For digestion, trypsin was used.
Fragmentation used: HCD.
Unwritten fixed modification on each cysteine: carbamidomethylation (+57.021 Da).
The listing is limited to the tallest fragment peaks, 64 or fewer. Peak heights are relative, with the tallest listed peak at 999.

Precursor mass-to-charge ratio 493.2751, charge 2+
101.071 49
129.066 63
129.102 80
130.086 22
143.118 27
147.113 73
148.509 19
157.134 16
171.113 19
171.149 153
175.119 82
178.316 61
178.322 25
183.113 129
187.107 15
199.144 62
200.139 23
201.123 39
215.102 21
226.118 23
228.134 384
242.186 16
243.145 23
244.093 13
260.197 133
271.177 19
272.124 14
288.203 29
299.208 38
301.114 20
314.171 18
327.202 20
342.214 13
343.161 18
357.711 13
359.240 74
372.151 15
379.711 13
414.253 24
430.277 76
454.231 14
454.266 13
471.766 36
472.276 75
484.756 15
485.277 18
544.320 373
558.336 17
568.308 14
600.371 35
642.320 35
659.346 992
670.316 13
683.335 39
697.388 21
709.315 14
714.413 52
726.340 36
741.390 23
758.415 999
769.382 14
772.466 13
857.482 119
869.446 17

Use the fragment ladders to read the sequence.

Precursor: m/z 493.2751; charge: 2+; neutral mass: 984.536 Da.

The y-ion series, read from the C-terminus, with a start of 19.018 (water plus a proton):
y1 175.119: +156.101 = R
y2 288.203: +113.084 = L/I
y3 359.240: +71.037 = A
y4 430.277: +71.037 = A
y5 544.320: +114.043 = N
y6 659.346: +115.026 = D
y7 758.415: +99.069 = V
y8 857.482: +99.067 = V
MH+ exceeds the last y ion by 128.06, corresponding to possibly Q, or A + G (order not shown)

The b ions, taken from the N-terminus, build up from a proton (1.007):
b(n) 129.066: +128.059 = possibly Q, or A + G (order not shown)
b(n) 228.134: +99.068 = V
b(n) 327.202: +99.068 = V

Together the steps give <gap 128.059>VVDNAALR, with each open stretch written as its mass. I and L are not distinguished.

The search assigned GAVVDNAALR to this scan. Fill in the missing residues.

Gap 128.059 -> GA (128.059)
Whole peptide: calculated 984.535 Da, measured 984.536.

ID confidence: 99%
Marked peaks:
y1: 175.119
y2: 288.203
y3: 359.240
y4: 430.277
y5: 544.320
y6: 659.346
y7: 758.415
y7++: 379.711
y8: 857.482
b2: 129.066
b3: 228.134
b4: 327.202
y2-NH3: 271.177
y3-NH3: 342.214
y6-NH3: 642.320
y7-NH3: 741.390
a2: 101.071
a3: 200.139
a4: 299.208
internal AV-CO: 143.118
internal AV: 171.113
internal VV-CO: 171.149
internal VD-CO: 187.107
internal VV: 199.144
internal VD: 215.102
internal DNA: 301.114
internal VVD: 314.171
internal DNAA: 372.151